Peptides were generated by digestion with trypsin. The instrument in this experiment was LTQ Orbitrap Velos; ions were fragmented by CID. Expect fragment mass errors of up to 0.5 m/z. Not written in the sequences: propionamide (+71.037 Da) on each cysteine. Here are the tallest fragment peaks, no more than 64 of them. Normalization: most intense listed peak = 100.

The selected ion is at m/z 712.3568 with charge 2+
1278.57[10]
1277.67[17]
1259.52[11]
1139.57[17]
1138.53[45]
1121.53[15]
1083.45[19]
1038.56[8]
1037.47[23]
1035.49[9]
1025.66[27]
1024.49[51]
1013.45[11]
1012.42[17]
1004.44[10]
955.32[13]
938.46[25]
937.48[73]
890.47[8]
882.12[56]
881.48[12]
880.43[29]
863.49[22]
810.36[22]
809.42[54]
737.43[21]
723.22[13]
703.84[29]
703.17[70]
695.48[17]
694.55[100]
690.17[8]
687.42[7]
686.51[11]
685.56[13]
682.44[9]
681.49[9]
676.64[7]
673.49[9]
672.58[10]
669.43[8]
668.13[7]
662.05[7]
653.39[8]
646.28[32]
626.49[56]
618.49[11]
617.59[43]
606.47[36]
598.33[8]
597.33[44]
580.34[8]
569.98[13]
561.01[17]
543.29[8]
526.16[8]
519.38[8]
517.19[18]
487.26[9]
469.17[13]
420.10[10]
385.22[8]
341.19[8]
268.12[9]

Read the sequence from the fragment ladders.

The precursor at m/z 712.3568, charge 2+, has a neutral mass of 1422.699 Da.

The y ladder begins at 19.018 (water plus a proton) and is read from the C-terminus:
y ion 517.19: +498.17 = a stretch of undetermined residues
y ion 646.28: +129.09 = E
y ion 809.42: +163.14 = Y
y ion 880.43: +71.01 = A
y ion 937.48: +57.05 = G
y ion 1024.49: +87.01 = S
y ion 1138.53: +114.04 = N
Remaining mass between the last y ion and MH+: 285.18 = a gap that fits E + R, or V + W (order open)

b ions: N-terminus first, starting mass one proton (1.007):
b ion 487.26: +486.25 = a stretch of undetermined residues
b ion 1035.49: +548.23 = a stretch of undetermined residues
b ion 1277.67: +242.18 = a gap that fits E + L/I, or K/Q + N (order open)
From the final b ion to the full peptide (MH+, water subtracted): 128.03 = K/Q

Joining the ladders at b 1035.49 and y 517.19: 127.97 = K/Q

The steps fix (285.18 Da)NSGAYE(K/Q)(242.18 Da)(K/Q), where a mass stands for residues that they leave open.

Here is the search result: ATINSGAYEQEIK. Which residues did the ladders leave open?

285.18: ATI, 285.169 by calculation
242.18: EI, 242.127 by calculation
Calculated mass 1422.699 Da; observed 1422.699 Da.

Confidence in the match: high, 99%
Ion assignments: 937.48 [y(8)] | 703.17 [precursor-H2O++] | 626.49 [y(11)++] | 809.42 [y(6)] | 1024.49 [y(9)] | 1138.53 [y(10)] | 597.33 [b(7)-H2O] | 646.28 [y(5)] | 880.43 [y(7)] | 1025.66 [y(9) isotope] | 938.46 [y(8) isotope] | 810.36 [y(6) isotope] | 517.19 [y(4)] | 1139.57 [y(10) isotope] | 1277.67 [b(12)] | 1121.53 [y(10)-NH3] | 569.98 [y(10)++] | 469.17 [b(5)-H2O or y(8)++] | 881.48 [y(7) isotope] | 1259.52 [b(12)-H2O] | 1278.57 [b(12) isotope] | 1035.49 [b(10)] | 268.12 [b(3)-H2O] | 487.26 [b(5)] | 598.33 [b(7)-H2O isotope] | 890.47 [b(9)-NH3]